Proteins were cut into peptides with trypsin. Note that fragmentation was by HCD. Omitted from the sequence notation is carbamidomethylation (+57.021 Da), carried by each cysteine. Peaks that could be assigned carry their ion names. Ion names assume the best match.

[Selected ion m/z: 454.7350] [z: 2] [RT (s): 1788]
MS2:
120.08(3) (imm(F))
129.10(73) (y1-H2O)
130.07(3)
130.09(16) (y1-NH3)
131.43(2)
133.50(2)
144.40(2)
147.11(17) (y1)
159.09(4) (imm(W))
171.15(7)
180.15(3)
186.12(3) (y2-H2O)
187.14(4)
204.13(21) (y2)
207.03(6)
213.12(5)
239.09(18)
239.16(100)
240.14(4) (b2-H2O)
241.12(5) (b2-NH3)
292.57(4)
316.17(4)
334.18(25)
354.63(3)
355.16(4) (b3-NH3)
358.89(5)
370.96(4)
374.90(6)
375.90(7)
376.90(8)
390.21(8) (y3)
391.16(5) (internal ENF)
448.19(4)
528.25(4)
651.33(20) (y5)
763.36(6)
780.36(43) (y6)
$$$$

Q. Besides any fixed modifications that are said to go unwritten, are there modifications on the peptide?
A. No reportable modification.

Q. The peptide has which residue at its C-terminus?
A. Residue: lysine (K).

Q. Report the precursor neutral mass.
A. M = (m/z − 1.00728) × 2 = 907.455 Da.

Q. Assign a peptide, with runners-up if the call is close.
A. KENFWGK [very strong, 99%]